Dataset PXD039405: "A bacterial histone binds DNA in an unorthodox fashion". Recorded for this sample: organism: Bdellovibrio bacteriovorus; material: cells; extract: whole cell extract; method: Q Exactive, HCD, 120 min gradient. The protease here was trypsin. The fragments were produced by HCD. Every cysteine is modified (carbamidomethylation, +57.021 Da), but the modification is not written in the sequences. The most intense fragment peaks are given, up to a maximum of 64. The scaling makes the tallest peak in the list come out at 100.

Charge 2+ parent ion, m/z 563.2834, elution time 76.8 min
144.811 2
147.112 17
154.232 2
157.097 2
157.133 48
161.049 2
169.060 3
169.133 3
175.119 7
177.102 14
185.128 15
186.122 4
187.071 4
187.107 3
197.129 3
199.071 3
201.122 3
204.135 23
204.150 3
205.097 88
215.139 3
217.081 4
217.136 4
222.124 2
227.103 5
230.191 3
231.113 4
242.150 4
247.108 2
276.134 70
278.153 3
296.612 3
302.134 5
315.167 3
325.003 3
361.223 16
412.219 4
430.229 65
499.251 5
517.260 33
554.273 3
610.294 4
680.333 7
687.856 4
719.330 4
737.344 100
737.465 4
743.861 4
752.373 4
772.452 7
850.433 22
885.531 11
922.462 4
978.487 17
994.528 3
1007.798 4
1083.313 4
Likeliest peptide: FGAIGYSPEGK
Certainty: secure
Mods: none; Formula: C52H76N12O16; Theoretical neutral mass: 1124.5502 Da; Cleavages seen: 8 of 10; Measured neutral mass: 1124.552 Da; Termini: one end was not made by the enzyme
Labelled peaks:
144.811 2 ?
147.112 17 y(1)
154.232 2 ?
157.097 2 ?
157.133 48 int(AI-CO)
161.049 2 ?
169.060 3 int(EG-H2O)
169.133 3 ?
175.119 7 ?
177.102 14 a(2)
185.128 15 int(AI)
186.122 4 y(2)-H2O
187.071 4 int(EG)
187.107 3 y(2)-NH3
197.129 3 ?
199.071 3 ?
201.122 3 ?
204.135 23 y(2)
204.150 3 ?
205.097 88 b(2)
215.139 3 ?
217.081 4 ?
217.136 4 ?
222.124 2 ?
227.103 5 int(PE)
230.191 3 ?
231.113 4 ?
242.150 4 int(GAI)
247.108 2 ?
276.134 70 b(3)
278.153 3 ?
296.612 3 ?
302.134 5 ?
315.167 3 y(3)-H2O
325.003 3 ?
361.223 16 ?
412.219 4 y(4)-H2O
430.229 65 y(4)
499.251 5 y(5)-H2O
517.260 33 y(5)
554.273 3 prec-H2O(2+)
610.294 4 ?
680.333 7 ?
687.856 4 ?
719.330 4 y(7)-H2O
737.344 100 y(7)
737.465 4 ?
743.861 4 ?
752.373 4 ?
772.452 7 ?
850.433 22 y(8)
885.531 11 ?
922.462 4 ?
978.487 17 y(10)
994.528 3 ?
1007.798 4 ?
1083.313 4 ?